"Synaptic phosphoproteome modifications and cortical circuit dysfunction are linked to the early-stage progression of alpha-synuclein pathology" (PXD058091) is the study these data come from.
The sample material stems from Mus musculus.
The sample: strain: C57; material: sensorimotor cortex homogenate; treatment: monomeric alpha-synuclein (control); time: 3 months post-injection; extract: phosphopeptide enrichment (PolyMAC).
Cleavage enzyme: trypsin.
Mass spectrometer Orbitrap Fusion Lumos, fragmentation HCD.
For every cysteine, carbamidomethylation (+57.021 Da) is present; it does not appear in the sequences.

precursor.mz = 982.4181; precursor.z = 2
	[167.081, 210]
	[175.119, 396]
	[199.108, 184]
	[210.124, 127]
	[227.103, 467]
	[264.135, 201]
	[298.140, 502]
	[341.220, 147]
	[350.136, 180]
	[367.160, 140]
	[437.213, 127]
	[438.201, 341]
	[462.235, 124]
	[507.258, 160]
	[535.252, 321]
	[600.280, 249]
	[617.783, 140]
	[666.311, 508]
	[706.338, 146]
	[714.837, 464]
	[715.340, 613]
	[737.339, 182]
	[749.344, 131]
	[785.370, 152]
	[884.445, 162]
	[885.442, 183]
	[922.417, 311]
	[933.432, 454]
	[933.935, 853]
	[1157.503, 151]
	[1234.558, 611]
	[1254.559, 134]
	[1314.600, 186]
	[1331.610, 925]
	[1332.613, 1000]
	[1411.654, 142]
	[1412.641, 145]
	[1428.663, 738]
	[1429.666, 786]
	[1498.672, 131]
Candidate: PEAAS[Phospho]PPPSQGQHYFDR, 0.99
Modified residues: phosphorylation on S5
Molecular formula: C83H119N24O30P
Bond coverage: 10 of 16
Source protein: Beta-adducin (Add2, Q9QYB8)
Residues: 7-23
Species: Mus musculus
Peptide ends: one end was not made by the enzyme
Order not fixed by the main ion series: P1-E2, A4-S5, P8-Q10, G11-Q12, F15-D16
Peak labels:
1332.613,y11+ isotope
1331.610,y11+
933.935,precursor-H3PO4++ isotope
1429.666,b14-H3PO4+
1428.663,y12+
715.340,y12++ isotope
1234.558,y10+
666.311,y11++
298.140,b3+
227.103,b2+
714.837,y12++
933.432,precursor-H3PO4++
175.119,y1+
438.201,b5-H3PO4+
535.252,b6-H3PO4+
922.417,y7+
600.280,y4+
1314.600,y11-NH3+
199.108,a2+
737.339,y5+
507.258,internal PPPSQ
1411.654,y12-NH3+
617.783,y10++
749.344,y13-H3PO4++
437.213,y3+